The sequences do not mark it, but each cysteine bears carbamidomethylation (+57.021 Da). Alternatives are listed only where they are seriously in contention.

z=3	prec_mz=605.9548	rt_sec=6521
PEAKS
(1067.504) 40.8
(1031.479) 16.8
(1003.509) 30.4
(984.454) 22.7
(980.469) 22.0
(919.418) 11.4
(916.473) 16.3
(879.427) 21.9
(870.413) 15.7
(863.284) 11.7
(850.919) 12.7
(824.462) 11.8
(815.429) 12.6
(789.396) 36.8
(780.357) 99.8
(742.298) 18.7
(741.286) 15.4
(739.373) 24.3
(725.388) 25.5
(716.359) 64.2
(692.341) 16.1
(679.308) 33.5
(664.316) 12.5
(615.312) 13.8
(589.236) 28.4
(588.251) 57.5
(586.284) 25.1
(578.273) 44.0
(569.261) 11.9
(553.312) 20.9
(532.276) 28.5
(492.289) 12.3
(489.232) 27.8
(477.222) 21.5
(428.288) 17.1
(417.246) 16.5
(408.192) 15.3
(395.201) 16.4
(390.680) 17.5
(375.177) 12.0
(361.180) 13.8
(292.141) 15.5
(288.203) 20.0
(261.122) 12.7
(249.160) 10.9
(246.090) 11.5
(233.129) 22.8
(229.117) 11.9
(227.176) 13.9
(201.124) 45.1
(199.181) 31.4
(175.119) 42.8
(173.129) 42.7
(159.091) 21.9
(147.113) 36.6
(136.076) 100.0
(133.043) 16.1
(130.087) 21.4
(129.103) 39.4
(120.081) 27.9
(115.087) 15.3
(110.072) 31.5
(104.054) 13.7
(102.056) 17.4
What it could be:
- ISSSNPYSTVTM(+15.99)DELR	99%
Formula: C75H122N20O30S
Theoretical neutral mass: 1814.8356 Da
Precursor mass error: +3.8 ppm
Species: Homo sapiens
Order not shown by the fragments: I1-S2, S3-N5
Interpreted peaks:
102.056 immonium E
104.054 immonium M
136.076 immonium Y
173.129 a2
175.119 y1
201.124 b2
288.203 y2
390.680 y6++
417.246 y3
489.232 b5
532.276 y4
569.261 b6-NH3
586.284 b6
615.312 y5-CH4SO
664.316 y11++
679.308 y5
716.359 y6-CH4SO
780.357 y6
815.429 y7-CH4SO
879.427 y7
916.473 y8-CH4SO
919.418 b9-H2O
980.469 y8
1003.509 y9-CH4SO
1067.504 y9

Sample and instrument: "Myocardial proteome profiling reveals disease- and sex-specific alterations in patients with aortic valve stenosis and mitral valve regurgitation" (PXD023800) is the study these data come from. The analysed material came from Homo sapiens. Conditions of this sample: run type: pooled QC; method: Q Exactive HF-X, label-free data-dependent acquisition, unfractionated. The proteins had been digested by trypsin. MS2 fragmentation method: HCD.